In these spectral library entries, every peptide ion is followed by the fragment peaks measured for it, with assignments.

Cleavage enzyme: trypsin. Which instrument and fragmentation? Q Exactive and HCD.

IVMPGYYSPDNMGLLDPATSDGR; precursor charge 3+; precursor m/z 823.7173
* 101.071 -> 15
* 102.055 -> 4
* 104.053 -> 15 = M immonium
* 110.071 -> 11
* 120.081 -> 36
* 129.103 -> 15
* 130.065 -> 4
* 130.086 -> 3
* 131.118 -> 17
* 133.061 -> 12
* 136.076 -> 32 = Y immonium
* 147.113 -> 9
* 155.081 -> 4
* 159.078 -> 3
* 159.092 -> 11
* 169.097 -> 8
* 171.112 -> 8
* 173.128 -> 3
* 175.120 -> 16 = y1
* 183.150 -> 4
* 185.092 -> 8
* 185.129 -> 3
* 185.165 -> 18 = a2
* 187.108 -> 4
* 187.145 -> 4
* 197.128 -> 11
* 199.180 -> 7
* 201.123 -> 10
* 205.099 -> 3
* 211.145 -> 7
* 213.160 -> 33 = b2
* 215.139 -> 8
* 216.098 -> 7
* 225.124 -> 6
* 227.175 -> 4
* 232.141 -> 15 = y2
* 233.095 -> 4
* 242.150 -> 25
* 244.093 -> 11
* 299.176 -> 3
* 301.517 -> 10
* 318.146 -> 3 = int. PGY
* 327.131 -> 4 = int. PDN
* 352.173 -> 19 = y7(2+)
* 370.209 -> 4
* 371.195 -> 4
* 382.233 -> 8
* 434.202 -> 3 = y4
* 466.248 -> 4
* 535.248 -> 9 = y5
* 595.285 -> 7
* 606.282 -> 6 = y6
* 661.326 -> 3 = b6
* 703.337 -> 100 = y7
* 724.331 -> 13
* 745.383 -> 8
* 763.462 -> 16
* 769.430 -> 7
* 779.461 -> 4
* 780.331 -> 3
* 801.370 -> 3
* 805.424 -> 3
* 812.732 -> 7
* 818.364 -> 37 = y8
* 836.402 -> 7
* 852.381 -> 13
* 853.394 -> 14
* 856.380 -> 4
* 896.459 -> 7
* 911.416 -> 6 = b8
* 916.499 -> 10
* 931.449 -> 27 = y9
* 938.499 -> 4
* 981.423 -> 16
* 1042.527 -> 8
* 1044.528 -> 9 = y10
* 1049.514 -> 8
* 1065.004 -> 3
* 1065.480 -> 7
* 1082.430 -> 4
* 1094.507 -> 20
* 1096.529 -> 10
* 1097.013 -> 4
* 1101.557 -> 18 = y11
* 1102.544 -> 4
* 1103.561 -> 4
* 1105.527 -> 9
* 1114.532 -> 11
* 1123.553 -> 4
* 1181.586 -> 6
* 1207.601 -> 4
* 1218.583 -> 4
* 1237.547 -> 7 = b11
* 1238.567 -> 3
* 1295.652 -> 3
* 1354.662 -> 4
* 1355.661 -> 4
* 1425.613 -> 9 = b13
* 1487.692 -> 3
* 1587.715 -> 3
Posterior probability: 99%

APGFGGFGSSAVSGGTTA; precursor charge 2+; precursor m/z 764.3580
* 110.072 -> 14
* 120.081 -> 23 = F immonium
* 129.067 -> 5
* 129.103 -> 10
* 130.087 -> 11
* 136.076 -> 23
* 141.102 -> 24 = a2
* 145.061 -> 11 = int. GS
* 147.077 -> 11 = int. SS-28
* 147.113 -> 13
* 159.077 -> 6 = int. SA
* 169.098 -> 18 = b2
* 171.114 -> 5 = int. AV
* 173.093 -> 22 = y2-18
* 173.129 -> 15
* 175.071 -> 15 = int. SS
* 177.102 -> 10
* 185.092 -> 44 = int. TT-18
* 186.123 -> 19
* 191.103 -> 100 = y2
* 198.087 -> 14 = int. GGT-18
* 202.082 -> 14 = int. SGG
* 203.103 -> 21 = int. TT
* 214.119 -> 5
* 216.098 -> 11 = int. GGT
* 224.104 -> 5
* 226.119 -> 21 = b3
* 242.114 -> 14
* 242.149 -> 5
* 256.130 -> 25
* 257.126 -> 5
* 270.145 -> 15
* 271.142 -> 13
* 275.135 -> 5
* 285.120 -> 36
* 292.151 -> 9 = y3
* 299.137 -> 19
* 302.150 -> 5 = int. PGF
* 303.130 -> 21 = int. GSSA
* 313.152 -> 10
* 331.163 -> 15 = y4-18
* 345.191 -> 24 = a4
* 349.175 -> 6 = y4
* 361.152 -> 9
* 368.158 -> 16
* 370.172 -> 13
* 373.189 -> 14 = b4
* 386.168 -> 27
* 388.186 -> 20 = y5-18
* 402.206 -> 6
* 457.204 -> 29
* 459.709 -> 22
* 468.717 -> 5
* 475.215 -> 21 = y6-18
* 477.233 -> 5
* 487.231 -> 5 = b6
* 493.224 -> 21 = y6
* 518.248 -> 12
* 559.285 -> 15
* 561.766 -> 6
* 563.261 -> 14 = int. PGFGGF
* 592.262 -> 5
* 606.303 -> 10 = a7
* 620.284 -> 6
* 634.296 -> 16 = b7
* 689.305 -> 5
* 691.320 -> 10 = b8
* 692.337 -> 5
* 696.834 -> 6
* 707.314 -> 5
* 710.829 -> 24
* 731.338 -> 5
* 732.338 -> 11
* 746.329 -> 16
* 746.850 -> 13
* 778.350 -> 16 = b9
* 814.391 -> 6
* 835.351 -> 16
* 836.372 -> 6
* 847.377 -> 16 = b10-18
* 865.385 -> 29 = b10
* 918.411 -> 25 = b11-18
* 936.426 -> 76 = b11
* 964.451 -> 23
* 998.422 -> 6
* 999.451 -> 6
* 1001.470 -> 18
* 1007.487 -> 12
* 1017.476 -> 18 = b12-18
* 1035.491 -> 78 = b12
* 1104.515 -> 10 = b13-18
* 1122.519 -> 14 = b13
* 1179.533 -> 5 = b14
* 1218.545 -> 6 = b15-18
* 1226.503 -> 13
* 1236.563 -> 18 = b15
* 1319.602 -> 11 = b16-18
* 1339.586 -> 5
* 1340.602 -> 11
* 1525.691 -> 5
Posterior probability: 98%

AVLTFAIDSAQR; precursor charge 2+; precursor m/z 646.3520
* 101.072 -> 12 = Q immonium
* 102.056 -> 7
* 104.053 -> 9
* 110.072 -> 36
* 120.081 -> 69 = F immonium
* 127.087 -> 4
* 129.103 -> 27
* 130.066 -> 15
* 130.087 -> 13
* 133.044 -> 9
* 136.076 -> 40
* 141.103 -> 9
* 143.118 -> 62 = a2
* 147.113 -> 21
* 155.081 -> 15
* 158.093 -> 4 = y1-17
* 159.077 -> 7 = int. SA
* 159.092 -> 17
* 159.113 -> 10
* 169.134 -> 9
* 171.113 -> 76 = b2
* 173.129 -> 36
* 175.119 -> 35 = y1
* 183.113 -> 6
* 183.150 -> 4
* 185.165 -> 14 = int. VL-28
* 187.108 -> 8
* 187.144 -> 15 = int. LT-28
* 191.103 -> 12
* 197.129 -> 14 = int. LT-18
* 199.181 -> 14
* 200.140 -> 4
* 201.123 -> 13
* 213.160 -> 9 = int. VL
* 215.140 -> 24 = int. LT
* 216.099 -> 8
* 219.113 -> 5 = int. FA
* 219.150 -> 4
* 221.128 -> 15 = int. TF-28
* 223.108 -> 4
* 226.119 -> 7
* 227.176 -> 4
* 228.135 -> 9
* 233.164 -> 7
* 239.114 -> 7
* 239.176 -> 8
* 244.166 -> 7
* 245.167 -> 4
* 246.127 -> 24
* 249.098 -> 4
* 249.124 -> 8 = int. TF
* 267.109 -> 17
* 269.125 -> 9
* 274.122 -> 17
* 284.197 -> 22 = b3
* 288.204 -> 4
* 296.198 -> 4
* 301.493 -> 8
* 302.152 -> 4 = int. TFA-18
* 320.161 -> 9 = int. TFA
* 344.199 -> 8
* 363.181 -> 12
* 367.236 -> 17 = b4-18
* 385.248 -> 17 = b4
* 401.220 -> 4
* 433.246 -> 4 = int. LTFA
* 461.248 -> 41 = y4
* 476.265 -> 11
* 495.764 -> 4
* 504.241 -> 8
* 552.299 -> 8 = y10-18(2+)
* 561.262 -> 8
* 576.271 -> 42 = y5
* 589.353 -> 7
* 629.328 -> 8
* 633.285 -> 18
* 641.402 -> 7
* 689.359 -> 52 = y6
* 716.318 -> 17
* 734.404 -> 9
* 749.380 -> 34
* 760.396 -> 100 = y7
* 780.313 -> 17
* 802.362 -> 4
* 829.404 -> 14
* 848.459 -> 8
* 893.417 -> 9
* 907.464 -> 83 = y8
* 933.406 -> 12
* 935.483 -> 4
* 962.520 -> 4
* 990.534 -> 10
* 1008.513 -> 82 = y9
* 1018.484 -> 8
* 1025.569 -> 8
* 1046.491 -> 10
* 1064.513 -> 9
* 1074.486 -> 4
* 1090.438 -> 10
* 1121.596 -> 33 = y10
Posterior probability: 99%

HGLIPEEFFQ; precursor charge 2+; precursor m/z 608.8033
* 101.071 -> 5 = Q immonium
* 102.056 -> 5 = E immonium
* 103.055 -> 3
* 110.072 -> 5 = H immonium
* 120.081 -> 100 = F immonium
* 129.067 -> 2 = y1-18
* 129.103 -> 16
* 130.050 -> 27 = y1-17
* 130.087 -> 3
* 136.076 -> 36
* 147.077 -> 42 = y1
* 147.113 -> 7
* 173.128 -> 3
* 185.165 -> 23
* 195.089 -> 6 = b2
* 199.108 -> 4
* 201.124 -> 4
* 213.160 -> 9
* 219.113 -> 1
* 223.108 -> 11
* 226.119 -> 4
* 227.103 -> 15
* 233.165 -> 5
* 235.145 -> 4
* 244.093 -> 3
* 244.131 -> 6
* 251.104 -> 5
* 261.156 -> 21
* 263.140 -> 1
* 267.149 -> 2
* 277.118 -> 6 = y2-17
* 290.161 -> 4 = b3-18
* 294.145 -> 22 = y2
* 294.181 -> 1
* 298.140 -> 18
* 301.498 -> 5
* 308.172 -> 16 = b3
* 316.149 -> 2
* 323.136 -> 2
* 330.182 -> 3
* 343.161 -> 3
* 356.144 -> 6 = int. PEE
* 359.117 -> 2
* 359.162 -> 1
* 376.186 -> 7
* 393.261 -> 8 = a4
* 397.208 -> 4
* 413.170 -> 3
* 415.219 -> 2
* 417.213 -> 5
* 421.257 -> 29 = b4
* 425.175 -> 1
* 429.164 -> 3
* 445.209 -> 7
* 447.219 -> 6
* 469.208 -> 3
* 482.191 -> 2
* 487.214 -> 1
* 496.217 -> 1
* 500.202 -> 4
* 503.217 -> 4 = int. PEEF
* 504.242 -> 39
* 516.288 -> 1
* 523.305 -> 1
* 544.282 -> 4
* 558.293 -> 2
* 560.234 -> 2
* 586.287 -> 3
* 603.311 -> 24
* 613.282 -> 2
* 622.286 -> 3
* 629.253 -> 1
* 641.311 -> 4
* 645.326 -> 1
* 647.259 -> 3
* 647.354 -> 4 = b6
* 650.285 -> 1 = int. PEEFF
* 657.361 -> 3
* 694.345 -> 3
* 712.352 -> 15
* 742.343 -> 3
* 746.338 -> 3
* 760.352 -> 5
* 766.375 -> 12
* 776.392 -> 18 = b7
* 796.350 -> 3 = y6
* 810.386 -> 6
* 811.375 -> 1
* 835.397 -> 1
* 841.409 -> 3
* 853.405 -> 31
* 859.419 -> 13
* 895.469 -> 6 = a8
* 923.462 -> 18 = b8
* 957.450 -> 4
* 966.490 -> 8
* 1041.523 -> 3
* 1042.536 -> 4 = a9
* 1070.529 -> 6 = b9
* 1113.565 -> 5
Posterior probability: 99%